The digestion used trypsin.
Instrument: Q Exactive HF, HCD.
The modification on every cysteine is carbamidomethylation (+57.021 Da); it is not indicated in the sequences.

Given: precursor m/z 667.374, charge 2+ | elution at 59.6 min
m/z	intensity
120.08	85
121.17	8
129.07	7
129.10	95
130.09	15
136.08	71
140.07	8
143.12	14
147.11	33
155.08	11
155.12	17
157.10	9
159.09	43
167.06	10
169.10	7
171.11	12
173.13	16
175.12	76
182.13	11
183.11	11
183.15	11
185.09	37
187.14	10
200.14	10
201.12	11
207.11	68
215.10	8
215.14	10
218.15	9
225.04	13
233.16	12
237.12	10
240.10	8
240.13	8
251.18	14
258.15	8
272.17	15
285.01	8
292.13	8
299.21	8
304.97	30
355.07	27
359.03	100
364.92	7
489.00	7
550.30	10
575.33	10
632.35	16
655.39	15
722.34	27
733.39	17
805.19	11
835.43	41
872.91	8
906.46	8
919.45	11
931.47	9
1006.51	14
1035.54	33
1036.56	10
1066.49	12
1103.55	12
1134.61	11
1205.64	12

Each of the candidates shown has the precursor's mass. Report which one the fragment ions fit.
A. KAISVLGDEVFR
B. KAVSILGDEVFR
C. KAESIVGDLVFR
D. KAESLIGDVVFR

Option: B; peptide: KAVSILGDEVFR. Counting the matched b and y ions gives 7 for A, 9 for B, 4 for C and 4 for D.

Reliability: 0.99
Fragment annotation: 120.08 Imm-F; 175.12 y1; 182.13 b2-H2O; 183.11 b2-NH3; 200.14 b2; 240.13 internal AVS-H2O; 258.15 internal AVS; 299.21 b3; 550.30 y4; 722.34 y6; 835.43 y7; 931.47 y8-NH3; 1035.54 y9; 1134.61 y10; 1205.64 y11